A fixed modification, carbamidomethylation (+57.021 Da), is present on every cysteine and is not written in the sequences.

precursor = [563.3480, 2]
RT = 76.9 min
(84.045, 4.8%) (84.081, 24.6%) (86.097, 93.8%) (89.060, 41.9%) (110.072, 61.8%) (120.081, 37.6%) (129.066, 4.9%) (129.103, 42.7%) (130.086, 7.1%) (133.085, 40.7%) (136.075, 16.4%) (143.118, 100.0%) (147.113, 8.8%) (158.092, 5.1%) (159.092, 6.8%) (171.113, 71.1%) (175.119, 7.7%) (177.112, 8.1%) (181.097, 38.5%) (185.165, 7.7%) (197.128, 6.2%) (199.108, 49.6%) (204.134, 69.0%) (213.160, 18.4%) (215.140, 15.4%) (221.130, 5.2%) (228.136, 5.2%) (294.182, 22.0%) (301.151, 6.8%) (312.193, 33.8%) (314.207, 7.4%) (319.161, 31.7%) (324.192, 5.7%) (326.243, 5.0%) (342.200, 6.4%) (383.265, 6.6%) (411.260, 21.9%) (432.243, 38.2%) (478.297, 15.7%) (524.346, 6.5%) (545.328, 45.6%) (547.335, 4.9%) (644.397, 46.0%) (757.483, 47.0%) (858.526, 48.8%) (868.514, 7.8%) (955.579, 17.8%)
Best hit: GIPTLVILDGK (confidence 99%)
Calculated monoisotopic mass: 1124.6805 Da | Precursor error: +0.8 ppm | Matched intensity: 78% | Bond coverage: 9 of 10 | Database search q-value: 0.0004 | Protein: protein-disulfide reductase (DPMN_024471, A0A9D4RAY4) | Protein positions: 105-115 | Species: Dreissena polymorpha | Neutral mass: 1124.681 Da
Peaks accounted for:
84.081  imm K-NH3
86.097  imm L/I
129.103  y1-H2O
130.086  y1-NH3
143.118  a2
147.113  y1
171.113  b2
181.097  internal PT-H2O
185.165  internal LV-CO
197.128  internal TL-H2O
199.108  internal PT
204.134  y2
213.160  internal LV
215.140  internal TL
294.182  internal IPT-H2O
301.151  y3-H2O
312.193  internal IPT
314.207  internal TLV
319.161  y3
326.243  internal LVI
342.200  internal ILD
411.260  internal PTLV
432.243  y4
478.297  y9 2+
524.346  internal PTLVI
545.328  y5
644.397  y6
757.483  y7
858.526  y8
955.579  y9

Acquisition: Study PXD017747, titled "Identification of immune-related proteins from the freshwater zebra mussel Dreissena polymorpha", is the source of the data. In terms of species, the sample is from Dreissena polymorpha. Digest: trypsin. The instrument used was Q Exactive HF.